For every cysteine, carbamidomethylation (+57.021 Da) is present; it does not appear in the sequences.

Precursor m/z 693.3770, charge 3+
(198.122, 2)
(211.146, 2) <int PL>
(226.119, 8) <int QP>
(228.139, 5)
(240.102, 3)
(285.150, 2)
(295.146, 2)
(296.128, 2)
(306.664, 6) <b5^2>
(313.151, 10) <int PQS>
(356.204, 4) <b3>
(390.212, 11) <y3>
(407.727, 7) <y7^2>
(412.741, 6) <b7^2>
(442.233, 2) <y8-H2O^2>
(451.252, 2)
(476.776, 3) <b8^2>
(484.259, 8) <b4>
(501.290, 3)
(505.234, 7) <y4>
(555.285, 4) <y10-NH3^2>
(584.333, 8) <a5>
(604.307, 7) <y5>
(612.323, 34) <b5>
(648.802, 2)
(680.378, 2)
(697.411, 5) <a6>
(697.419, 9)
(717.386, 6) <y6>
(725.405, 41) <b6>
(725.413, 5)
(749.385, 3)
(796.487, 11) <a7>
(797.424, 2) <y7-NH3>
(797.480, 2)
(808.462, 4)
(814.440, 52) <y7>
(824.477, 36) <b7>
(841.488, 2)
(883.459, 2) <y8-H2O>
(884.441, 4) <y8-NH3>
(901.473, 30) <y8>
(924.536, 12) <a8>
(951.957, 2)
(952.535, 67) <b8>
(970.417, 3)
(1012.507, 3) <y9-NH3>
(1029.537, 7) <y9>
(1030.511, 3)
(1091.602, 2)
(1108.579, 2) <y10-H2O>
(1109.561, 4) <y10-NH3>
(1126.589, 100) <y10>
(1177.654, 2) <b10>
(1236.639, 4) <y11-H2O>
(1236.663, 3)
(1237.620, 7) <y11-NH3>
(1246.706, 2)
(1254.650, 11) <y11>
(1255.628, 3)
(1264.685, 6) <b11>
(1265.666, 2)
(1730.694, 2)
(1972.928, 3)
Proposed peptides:
#1 RQAQQIVQPQSPLVDSQR: firm
Monoisotopic mass: 2077.1028 Da; Error: +3.0 ppm; Intensity explained: 88%; Cleavages seen: 13 of 17; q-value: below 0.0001; Measured neutral mass: 2077.109 Da

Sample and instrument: The biological material was derived from Sus scrofa domesticus. Sample details: material: spermatozoa. Digestion of the proteins employed trypsin. Analysis was carried out on TripleTOF 5600.